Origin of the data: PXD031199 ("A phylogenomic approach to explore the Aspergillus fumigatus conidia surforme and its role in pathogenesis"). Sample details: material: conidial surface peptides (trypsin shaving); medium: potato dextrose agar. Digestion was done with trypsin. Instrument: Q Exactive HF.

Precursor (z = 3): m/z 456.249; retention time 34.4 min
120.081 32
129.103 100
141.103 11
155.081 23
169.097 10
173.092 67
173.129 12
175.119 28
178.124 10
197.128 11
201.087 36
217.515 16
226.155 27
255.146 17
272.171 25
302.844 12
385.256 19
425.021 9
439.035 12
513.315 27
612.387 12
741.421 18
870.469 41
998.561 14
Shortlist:
- AEAPKEEVQLPR, probability 99%
Chemical formula: C59H99N17O20; Bonds covered: 9 of 11; Stretches of unproven order: A1-E2, A3-P4
Peak identities:
173.092 → a2
870.469 → y7
201.087 → b2
175.119 → y1
513.315 → y4
226.155 → int PK
272.171 → y2
385.256 → y3
741.421 → y6
255.146 → y2-NH3
998.561 → y8
612.387 → y5
141.103 → int AP-CO
169.097 → int AP